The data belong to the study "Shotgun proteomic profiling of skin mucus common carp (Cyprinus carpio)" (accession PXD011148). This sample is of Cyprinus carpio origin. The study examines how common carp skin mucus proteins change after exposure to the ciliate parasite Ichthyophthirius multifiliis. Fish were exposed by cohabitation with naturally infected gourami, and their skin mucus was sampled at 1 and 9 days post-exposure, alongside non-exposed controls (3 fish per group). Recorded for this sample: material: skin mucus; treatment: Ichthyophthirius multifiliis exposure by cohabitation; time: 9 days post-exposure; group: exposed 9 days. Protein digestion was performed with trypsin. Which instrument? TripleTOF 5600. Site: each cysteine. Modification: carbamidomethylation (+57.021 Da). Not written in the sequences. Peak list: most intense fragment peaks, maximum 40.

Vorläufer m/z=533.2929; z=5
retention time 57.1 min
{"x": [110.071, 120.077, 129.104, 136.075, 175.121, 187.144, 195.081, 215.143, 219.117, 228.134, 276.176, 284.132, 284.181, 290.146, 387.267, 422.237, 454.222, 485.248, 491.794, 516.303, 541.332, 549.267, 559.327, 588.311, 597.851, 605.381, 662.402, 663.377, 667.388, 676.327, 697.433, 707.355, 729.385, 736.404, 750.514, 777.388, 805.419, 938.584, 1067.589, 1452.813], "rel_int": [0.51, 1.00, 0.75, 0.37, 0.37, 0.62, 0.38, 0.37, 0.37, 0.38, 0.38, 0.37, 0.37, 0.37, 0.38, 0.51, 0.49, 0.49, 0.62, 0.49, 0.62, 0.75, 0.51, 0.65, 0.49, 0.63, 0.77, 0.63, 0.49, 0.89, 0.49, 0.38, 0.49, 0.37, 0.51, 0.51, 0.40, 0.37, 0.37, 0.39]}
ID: HGSVASHPPVQIEELVERPGGVLVR - 90%
Monoisotopic mass: 2661.4351 Da; Precursor error: -2.6 ppm; Matched intensity: 32%; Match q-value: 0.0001; Observed mass: 2661.428 Da; Residues the ladder does not order: H1-H7, P8-V10, Q11-I12, E14-L15, E17-R18, P19-G20, G21-V22, L23-V24
Annotated peaks:
ion	m/z
y1	175.121
y3	387.267
y7	697.433
y9++	491.794
y10++	541.332
y12++	662.402
y13	1452.813
b7	676.327
b10++	485.248
b20+++	707.355
internal PPVQ	422.237
imm. H	110.071